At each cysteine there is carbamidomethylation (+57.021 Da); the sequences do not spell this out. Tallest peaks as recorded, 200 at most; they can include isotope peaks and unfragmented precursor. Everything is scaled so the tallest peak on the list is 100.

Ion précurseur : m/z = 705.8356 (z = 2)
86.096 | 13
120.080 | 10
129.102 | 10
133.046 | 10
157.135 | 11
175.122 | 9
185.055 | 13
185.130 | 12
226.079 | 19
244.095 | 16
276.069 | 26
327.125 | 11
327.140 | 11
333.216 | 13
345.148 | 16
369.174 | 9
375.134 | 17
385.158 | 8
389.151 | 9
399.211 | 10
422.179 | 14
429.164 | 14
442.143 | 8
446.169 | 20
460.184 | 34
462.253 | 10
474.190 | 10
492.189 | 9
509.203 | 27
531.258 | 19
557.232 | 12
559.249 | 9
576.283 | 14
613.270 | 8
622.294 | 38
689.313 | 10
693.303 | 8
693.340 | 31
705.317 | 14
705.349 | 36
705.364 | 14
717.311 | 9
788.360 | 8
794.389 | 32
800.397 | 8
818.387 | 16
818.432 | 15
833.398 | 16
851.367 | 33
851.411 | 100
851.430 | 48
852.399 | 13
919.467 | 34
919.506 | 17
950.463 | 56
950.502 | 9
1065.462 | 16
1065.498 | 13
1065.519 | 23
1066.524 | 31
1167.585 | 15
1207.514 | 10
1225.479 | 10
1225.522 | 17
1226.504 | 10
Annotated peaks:
mz,ion
333.216,y3 +SVK
462.253,y4 +E
818.432,y7 +IEN
919.467,y8 +T
1066.524,y9 +F
1167.585,y10 +T
244.095,b2 +EN
129.102,y1-H2O
800.397,y7-H2O
226.079,b2-H2O
327.125,b3-H2O
474.190,b4-H2O
689.313,b6-NH3
86.096,L/I immonium
120.080,F immonium
First choice: ENTFTIENESVK - 99%
Precursor error: -7.6 ppm; Intensity explained: 19%; Bonds covered: 6 of 11; Protein's organism: Homo sapiens; Neutral mass: 1409.657 Da; Residues whose order the peaks leave open: E1-N2, I6-N8, S10-K12

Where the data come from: Material from Homo sapiens was analysed. Sample details: material: induced pluripotent stem cells; strain: 32R1-P32. The digestion used trypsin. The measurements were made on TripleTOF 5600.